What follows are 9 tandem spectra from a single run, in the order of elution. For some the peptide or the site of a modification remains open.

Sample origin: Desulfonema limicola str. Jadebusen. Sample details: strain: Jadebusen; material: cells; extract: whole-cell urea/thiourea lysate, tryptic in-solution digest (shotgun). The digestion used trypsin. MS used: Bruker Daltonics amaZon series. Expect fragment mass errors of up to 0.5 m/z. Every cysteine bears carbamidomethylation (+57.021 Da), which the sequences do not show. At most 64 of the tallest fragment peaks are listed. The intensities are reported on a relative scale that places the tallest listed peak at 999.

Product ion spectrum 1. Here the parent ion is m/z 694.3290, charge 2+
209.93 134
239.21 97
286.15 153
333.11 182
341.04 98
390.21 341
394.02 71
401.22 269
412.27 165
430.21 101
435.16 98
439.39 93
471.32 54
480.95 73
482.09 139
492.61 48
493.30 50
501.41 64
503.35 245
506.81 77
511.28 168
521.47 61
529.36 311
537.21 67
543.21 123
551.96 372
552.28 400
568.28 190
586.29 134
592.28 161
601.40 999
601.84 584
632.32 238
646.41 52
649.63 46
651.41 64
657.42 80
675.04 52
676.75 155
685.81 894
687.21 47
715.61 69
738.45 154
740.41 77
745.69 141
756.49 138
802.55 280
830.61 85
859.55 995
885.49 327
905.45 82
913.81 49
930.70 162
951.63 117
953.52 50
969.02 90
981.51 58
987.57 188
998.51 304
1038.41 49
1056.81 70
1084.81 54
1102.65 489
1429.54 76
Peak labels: 286.15 [b3]; 333.11 [y3]; 390.21 [y4]; 401.22 [b4]; 430.21 [a5]; 501.41 [a6]; 503.35 [y5]; 511.28 [b6-H2O]; 529.36 [b6]; 551.96 [y12^2]; 568.28 [b7-H2O]; 586.29 [b7]; 601.40 [y13^2]; 632.32 [y6]; 685.81 [p-H2O^2]; 738.45 [b9-H2O]; 756.49 [b9]; 802.55 [y8]; 859.55 [y9]; 885.49 [b10]; 930.70 [y10]; 981.51 [b11-NH3]; 987.57 [y11]; 998.51 [b11]; 1038.41 [b12-NH3]; 1102.65 [y12]
Likeliest peptide: ADVN[+0.9840]GAGGLEIGGEK
Conf.: 99%

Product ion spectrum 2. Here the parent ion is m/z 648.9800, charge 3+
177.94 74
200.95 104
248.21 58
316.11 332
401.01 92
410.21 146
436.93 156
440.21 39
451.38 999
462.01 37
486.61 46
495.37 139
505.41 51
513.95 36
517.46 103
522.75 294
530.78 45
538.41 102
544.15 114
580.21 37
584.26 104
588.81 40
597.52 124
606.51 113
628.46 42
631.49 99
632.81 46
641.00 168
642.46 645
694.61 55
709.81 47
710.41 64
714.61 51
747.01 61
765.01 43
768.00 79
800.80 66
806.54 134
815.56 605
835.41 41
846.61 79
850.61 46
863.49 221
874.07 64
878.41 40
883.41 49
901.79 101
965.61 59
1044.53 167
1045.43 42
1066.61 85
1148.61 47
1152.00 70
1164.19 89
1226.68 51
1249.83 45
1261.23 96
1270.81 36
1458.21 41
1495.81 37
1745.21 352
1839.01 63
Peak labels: 200.95 [b2 or y4-H2O^2]; 316.11 [b3]; 451.38 [y9^2]; 513.95 [b10-H2O^2]; 517.46 [y5]; 522.75 [b10^2]; 538.41 [y16-H2O^3 or y16-NH3^3]; 544.15 [y16^3]; 709.81 [y14^2]; 806.54 [y16-H2O^2]; 815.56 [y16^2]; 850.61 [b17^2]; 901.79 [y9]; 1044.53 [b10]; 1045.43 [b10 iso1]; 1270.81 [b12]; 1745.21 [y17]
Likeliest peptide: SIDPN[+0.9840]DKDASPESAVATVK
Conf.: 30%

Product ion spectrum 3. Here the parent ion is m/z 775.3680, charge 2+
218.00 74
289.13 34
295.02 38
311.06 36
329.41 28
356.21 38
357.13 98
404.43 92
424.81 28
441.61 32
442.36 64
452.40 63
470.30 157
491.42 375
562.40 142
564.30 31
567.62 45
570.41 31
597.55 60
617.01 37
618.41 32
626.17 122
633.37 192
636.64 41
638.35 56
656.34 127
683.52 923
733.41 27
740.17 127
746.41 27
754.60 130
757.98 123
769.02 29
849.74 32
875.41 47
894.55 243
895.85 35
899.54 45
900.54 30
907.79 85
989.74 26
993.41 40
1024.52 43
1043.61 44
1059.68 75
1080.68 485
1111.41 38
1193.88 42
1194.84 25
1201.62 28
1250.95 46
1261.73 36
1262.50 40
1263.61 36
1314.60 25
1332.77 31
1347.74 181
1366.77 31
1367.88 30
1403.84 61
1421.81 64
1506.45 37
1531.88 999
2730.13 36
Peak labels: 289.13 [y3]; 329.41 [a4]; 357.13 [b4]; 404.43 [y4]; 442.36 [a5]; 452.40 [b5-H2O]; 470.30 [b5]; 491.42 [y5]; 562.40 [y6]; 597.55 [y12^2]; 617.01 [y13-H2O^2]; 626.17 [y13^2]; 633.37 [y7]; 638.35 [b7-H2O]; 656.34 [b7]; 683.52 [y14^2]; 740.17 [y15^2]; 894.55 [y9]; 899.54 [b9-H2O]; 1059.68 [b11]; 1080.68 [y11]; 1193.88 [y12]; 1194.84 [y12 iso1]; 1250.95 [y13]; 1261.73 [b13]; 1314.60 [b14-H2O]; 1332.77 [b14]; 1347.74 [y14-H2O]; 1403.84 [b15]
Likeliest peptide: ALN[+0.9840]GLGENFAASDAAK
Conf.: 95%

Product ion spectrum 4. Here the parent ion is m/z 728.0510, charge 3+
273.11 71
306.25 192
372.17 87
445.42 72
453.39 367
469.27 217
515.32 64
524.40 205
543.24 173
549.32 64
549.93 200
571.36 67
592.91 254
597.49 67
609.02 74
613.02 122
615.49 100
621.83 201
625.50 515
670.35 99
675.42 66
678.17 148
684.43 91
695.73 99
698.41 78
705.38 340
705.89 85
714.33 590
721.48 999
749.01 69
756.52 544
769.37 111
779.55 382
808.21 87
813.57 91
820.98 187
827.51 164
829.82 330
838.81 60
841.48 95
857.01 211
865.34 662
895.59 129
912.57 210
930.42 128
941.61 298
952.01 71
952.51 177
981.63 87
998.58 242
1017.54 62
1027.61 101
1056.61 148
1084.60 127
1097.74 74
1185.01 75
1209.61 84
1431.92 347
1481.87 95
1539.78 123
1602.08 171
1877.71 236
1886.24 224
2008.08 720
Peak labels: 543.24 [b10^2]; 549.32 [y9^2]; 571.36 [b11^2]; 829.82 [y14^2]; 838.81 [b15^2]; 895.59 [y7-NH3 or b16^2]; 912.57 [y7]; 952.51 [b17-H2O^2]; 1084.60 [b10]; 1097.74 [y9]; 1431.92 [y12]
Likeliest peptide: LAQPLVKNGYGQYLMNMIK as its M+1 isotope
Conf.: 98%

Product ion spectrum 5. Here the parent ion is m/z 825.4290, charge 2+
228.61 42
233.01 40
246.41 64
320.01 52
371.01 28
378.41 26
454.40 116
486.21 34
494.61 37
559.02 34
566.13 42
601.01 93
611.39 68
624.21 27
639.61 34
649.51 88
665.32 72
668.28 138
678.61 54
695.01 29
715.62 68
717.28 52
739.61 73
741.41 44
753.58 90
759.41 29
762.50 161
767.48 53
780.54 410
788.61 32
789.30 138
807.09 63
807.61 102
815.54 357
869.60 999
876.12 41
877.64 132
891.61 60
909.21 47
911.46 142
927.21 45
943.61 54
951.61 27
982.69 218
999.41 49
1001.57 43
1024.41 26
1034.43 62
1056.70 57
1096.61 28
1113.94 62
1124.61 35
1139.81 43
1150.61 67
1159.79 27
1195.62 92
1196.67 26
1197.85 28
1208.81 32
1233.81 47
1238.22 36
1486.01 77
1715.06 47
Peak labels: 454.40 [y4]; 649.51 [b6-H2O]; 715.62 [y7]; 762.50 [b7-H2O]; 780.54 [b7]; 815.54 [p-H2O^2]; 869.60 [y9]; 877.64 [b8]; 982.69 [y10]; 1096.61 [y11-NH3]; 1195.62 [b12]; 1197.85 [y12-NH3]
Likeliest peptide: GYVDTMLPGGGFPPIK as its M+1 isotope
Conf.: 99%

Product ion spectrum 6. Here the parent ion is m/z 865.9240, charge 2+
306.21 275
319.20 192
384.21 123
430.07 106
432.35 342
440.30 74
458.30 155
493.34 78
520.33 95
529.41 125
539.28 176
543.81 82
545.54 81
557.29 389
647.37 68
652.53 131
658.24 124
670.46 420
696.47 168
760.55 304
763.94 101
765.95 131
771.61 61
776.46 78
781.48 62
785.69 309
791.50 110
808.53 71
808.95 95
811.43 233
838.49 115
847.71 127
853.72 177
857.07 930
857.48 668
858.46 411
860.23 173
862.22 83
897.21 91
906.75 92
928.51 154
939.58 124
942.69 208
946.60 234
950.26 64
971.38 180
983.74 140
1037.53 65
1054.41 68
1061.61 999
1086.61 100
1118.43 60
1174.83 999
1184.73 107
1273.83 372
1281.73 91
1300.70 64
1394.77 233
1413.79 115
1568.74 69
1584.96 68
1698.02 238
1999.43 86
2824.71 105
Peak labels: 319.20 [y3]; 432.35 [y4]; 440.30 [b5-H2O]; 458.30 [b5]; 529.41 [a6]; 539.28 [b6-H2O]; 545.54 [y5]; 557.29 [b6]; 652.53 [b7-H2O]; 670.46 [b7]; 760.55 [y7]; 808.53 [y16^2]; 838.49 [b9-H2O]; 857.07 [p-H2O^2]; 928.51 [y9-H2O]; 946.60 [y9]; 1061.61 [y10]; 1174.83 [y11]; 1273.83 [y12]; 1281.73 [b13-H2O]; 1394.77 [b14-H2O]; 1584.96 [b16]
Likeliest peptide: N[+0.9840]GDGLVIDADNTLLGDK
Conf.: 95%

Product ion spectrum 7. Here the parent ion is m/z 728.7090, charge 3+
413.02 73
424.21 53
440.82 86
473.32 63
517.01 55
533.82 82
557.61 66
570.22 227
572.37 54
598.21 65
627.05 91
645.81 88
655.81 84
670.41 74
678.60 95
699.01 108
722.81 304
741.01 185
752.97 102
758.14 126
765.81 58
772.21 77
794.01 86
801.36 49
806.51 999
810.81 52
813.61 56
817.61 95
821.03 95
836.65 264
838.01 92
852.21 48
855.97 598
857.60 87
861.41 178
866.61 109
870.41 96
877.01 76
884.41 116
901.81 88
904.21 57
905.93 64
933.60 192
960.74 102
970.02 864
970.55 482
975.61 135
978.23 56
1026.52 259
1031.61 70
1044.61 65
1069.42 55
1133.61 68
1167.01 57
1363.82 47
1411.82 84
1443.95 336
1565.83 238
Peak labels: 572.37 [b7]; 670.41 [y6]; 722.81 [p-H2O^3]; 758.14 [b17^2]; 806.51 [b18^2]; 970.02 [b21^2]; 1026.52 [y10-H2O]; 1044.61 [y10]
Likeliest peptide: GIGAAAMGFGHAVISSSPIDVNL
Conf.: 85%

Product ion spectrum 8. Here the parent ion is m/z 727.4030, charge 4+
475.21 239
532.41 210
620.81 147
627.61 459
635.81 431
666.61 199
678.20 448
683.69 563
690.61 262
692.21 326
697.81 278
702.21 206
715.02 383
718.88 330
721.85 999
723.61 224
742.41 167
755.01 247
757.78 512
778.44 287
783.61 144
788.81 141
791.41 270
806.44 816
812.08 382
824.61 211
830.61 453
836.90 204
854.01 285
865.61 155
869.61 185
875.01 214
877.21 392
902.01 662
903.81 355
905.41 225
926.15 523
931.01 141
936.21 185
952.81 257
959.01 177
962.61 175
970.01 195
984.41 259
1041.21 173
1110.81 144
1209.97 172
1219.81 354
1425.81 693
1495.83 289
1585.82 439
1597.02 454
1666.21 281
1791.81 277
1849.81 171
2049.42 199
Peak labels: 692.21 [b14^2]; 721.85 [y6]; 824.61 [b17-H2O^2 or y15-H2O^2]; 1495.83 [b15]; 1666.21 [b17 or y15]
Likeliest peptide: IQRFLGVTPGNGAALGLDEKFAYNIIK as its M+1 isotope
Conf.: 10%
Next best: IQRFLGVTPGN[+0.9840]GAALGLDEKFAYNIIK, 5%; IQRFLGVTPGNGAALGLDEKFAYN[+0.9840]IIK, 5%

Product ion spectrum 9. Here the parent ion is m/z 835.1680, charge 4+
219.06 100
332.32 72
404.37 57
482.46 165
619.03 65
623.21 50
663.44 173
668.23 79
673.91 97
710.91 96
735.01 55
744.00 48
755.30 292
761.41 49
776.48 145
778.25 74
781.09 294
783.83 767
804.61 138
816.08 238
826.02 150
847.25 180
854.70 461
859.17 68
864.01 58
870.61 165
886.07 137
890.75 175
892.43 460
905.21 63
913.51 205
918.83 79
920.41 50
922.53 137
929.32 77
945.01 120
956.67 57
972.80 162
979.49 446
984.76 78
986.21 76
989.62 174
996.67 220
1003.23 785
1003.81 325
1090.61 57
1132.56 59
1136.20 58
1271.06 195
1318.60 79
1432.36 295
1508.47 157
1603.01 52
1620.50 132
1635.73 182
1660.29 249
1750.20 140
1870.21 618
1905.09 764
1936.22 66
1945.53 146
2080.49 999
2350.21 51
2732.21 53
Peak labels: 219.06 [b2]; 332.32 [b3]; 482.46 [y4]; 619.03 [y12^2]; 663.44 [b6]; 673.91 [y19^3]; 710.91 [y20-H2O^3]; 776.48 [b7]; 783.83 [y22^3]; 854.70 [y24^3]; 892.43 [y25^3]; 945.01 [b17^2]; 989.62 [b9]; 996.67 [y28-H2O^3]; 1905.09 [y18]
Likeliest peptide: AFIAMELNVSIENTHAFVLGGHGDTMVPLPR as its M+1 isotope
Conf.: 65%
Next best: AFIAMELNVSIEN[+0.9840]THAFVLGGHGDTMVPLPR, 15%